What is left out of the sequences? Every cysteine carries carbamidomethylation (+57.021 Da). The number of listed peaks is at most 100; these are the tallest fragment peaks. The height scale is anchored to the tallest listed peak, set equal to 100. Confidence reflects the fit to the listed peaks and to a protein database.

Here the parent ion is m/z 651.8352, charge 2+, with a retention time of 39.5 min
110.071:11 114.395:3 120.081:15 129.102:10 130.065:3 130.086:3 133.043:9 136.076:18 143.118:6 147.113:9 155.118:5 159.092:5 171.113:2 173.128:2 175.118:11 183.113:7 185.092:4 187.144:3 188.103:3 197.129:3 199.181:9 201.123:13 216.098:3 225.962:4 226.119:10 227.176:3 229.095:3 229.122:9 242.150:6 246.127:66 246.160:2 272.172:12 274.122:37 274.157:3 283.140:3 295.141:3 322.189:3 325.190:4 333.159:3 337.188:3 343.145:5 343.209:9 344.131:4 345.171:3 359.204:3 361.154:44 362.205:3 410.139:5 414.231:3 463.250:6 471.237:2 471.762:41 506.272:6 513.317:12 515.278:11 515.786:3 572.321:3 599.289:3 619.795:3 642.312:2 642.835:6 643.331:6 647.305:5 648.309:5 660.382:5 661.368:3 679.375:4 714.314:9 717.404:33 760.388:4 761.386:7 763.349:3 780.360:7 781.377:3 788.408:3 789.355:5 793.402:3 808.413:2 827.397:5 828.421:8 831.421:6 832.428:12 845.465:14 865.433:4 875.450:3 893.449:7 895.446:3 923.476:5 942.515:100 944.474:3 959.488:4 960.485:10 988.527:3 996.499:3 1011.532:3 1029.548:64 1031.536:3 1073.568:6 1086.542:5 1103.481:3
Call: CLSPQGFGLAPR
Certainty: confident
Mods: only the fixed ones; Calculated mass: 1301.6550 Da; Precursor mass error: +0.6 ppm; Explained intensity: 65%; Bond coverage: 9 of 11; Precursor neutral mass: 1301.656 Da; Termini: one end was not made by the enzyme
Fragment assignments:
* 120.081 = immonium F
* 133.043 = a1+
* 143.118 = internal GL-CO
* 171.113 = internal GL
* 173.128 = internal LS-CO
* 175.118 = y1+
* 183.113 = internal LS-H2O
* 185.092 = internal SP
* 201.123 = internal LS
* 226.119 = internal PQ
* 242.150 = internal GLA
* 246.127 = a2+
* 272.172 = y2+
* 274.122 = b2+
* 283.140 = internal PQG
* 333.159 = a3+
* 343.145 = b3-H2O+
* 343.209 = y3+
* 359.204 = y7++
* 361.154 = b3+
* 463.250 = y9-NH3++
* 471.762 = y9++
* 506.272 = y10-H2O++
* 513.317 = y5+
* 515.278 = y10++
* 642.835 = parent-H2O++
* 643.331 = parent-H2O++ isotope
* 660.382 = y6+
* 717.404 = y7+
* 845.465 = y8+
* 942.515 = y9+
* 1011.532 = y10-H2O+
* 1029.548 = y10+

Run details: The sample originates from Scophthalmus maximus. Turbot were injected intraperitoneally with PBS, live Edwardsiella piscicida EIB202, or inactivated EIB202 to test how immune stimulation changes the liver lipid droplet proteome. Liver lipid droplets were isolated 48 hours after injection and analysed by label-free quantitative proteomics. Sample conditions: material: liver lipid droplets; time: 48 hours post-injection; treatment: PBS injection (control). Protease for the digest: trypsin. MS2 spectra: HCD, acquired on Q Exactive HF.